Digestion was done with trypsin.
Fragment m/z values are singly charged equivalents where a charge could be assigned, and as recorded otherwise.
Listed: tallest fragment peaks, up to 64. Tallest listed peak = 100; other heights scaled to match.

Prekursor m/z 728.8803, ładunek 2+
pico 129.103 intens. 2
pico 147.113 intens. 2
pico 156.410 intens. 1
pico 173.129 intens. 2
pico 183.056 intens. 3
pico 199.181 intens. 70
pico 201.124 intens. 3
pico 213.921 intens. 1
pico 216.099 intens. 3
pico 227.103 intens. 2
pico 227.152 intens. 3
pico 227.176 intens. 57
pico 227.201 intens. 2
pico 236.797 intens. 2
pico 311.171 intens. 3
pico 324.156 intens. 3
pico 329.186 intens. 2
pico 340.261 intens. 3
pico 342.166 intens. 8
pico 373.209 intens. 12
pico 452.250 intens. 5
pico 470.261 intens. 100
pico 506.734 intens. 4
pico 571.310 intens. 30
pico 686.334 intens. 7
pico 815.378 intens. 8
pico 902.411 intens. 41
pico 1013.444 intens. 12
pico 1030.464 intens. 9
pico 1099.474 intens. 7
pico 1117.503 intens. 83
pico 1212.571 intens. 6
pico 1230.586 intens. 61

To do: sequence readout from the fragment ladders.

Given a precursor m/z of 728.8803 and a charge of 2+, the neutral mass equals 1455.746 Da.

Starting from water plus a proton (19.018), the y series reads from the C-terminus:
y1 147.113: +128.095 = K
y3 373.209: +226.096 = possibly E + P (order not shown)
y4 470.261: +97.052 = P
y5 571.310: +101.049 = T
y6 686.334: +115.024 = D
y7 815.378: +129.044 = E
y8 902.411: +87.033 = S
y9 1030.464: +128.053 = Q
y10 1117.503: +87.039 = S
y11 1230.586: +113.083 = L/I
Beyond the last y ion, up to the whole peptide (MH+): 226.17 = perhaps L/I + L/I

b ions in order from the N-terminus, measured from a proton (1.007):
b2 227.176: +226.169 = perhaps L/I + L/I
b3 340.261: +113.085 = L/I

That gives (226.169 Da)LSQSEDTP(226.096 Da)K; these steps do not settle the rest. Any L could be I.

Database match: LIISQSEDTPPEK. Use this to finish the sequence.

LI accounts for the 226.169 gap (calc. 226.168).
PE accounts for the 226.096 gap (calc. 226.095).
Peptide mass: 1455.746 Da (calculated).

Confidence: 0.99
Peak assignments: 470.26 y_4, 1117.50 y_10, 199.18 a_2, 1230.59 y_11, 227.18 b_2, 902.41 y_8, 571.31 y_5, 373.21 y_3, 1013.44 y_9-NH3, 1030.46 y_9, 815.38 y_7, 686.33 y_6, 1212.57 y_11-H2O, 452.25 y_4-H2O, 506.73 y_9-H2O++, 324.16 int(PPE), 201.12 int(IS), 340.26 b_3, 216.10 int(SQ), 173.13 int(IS-CO), 227.10 int(PE), 147.11 y_1, 129.10 y_1-H2O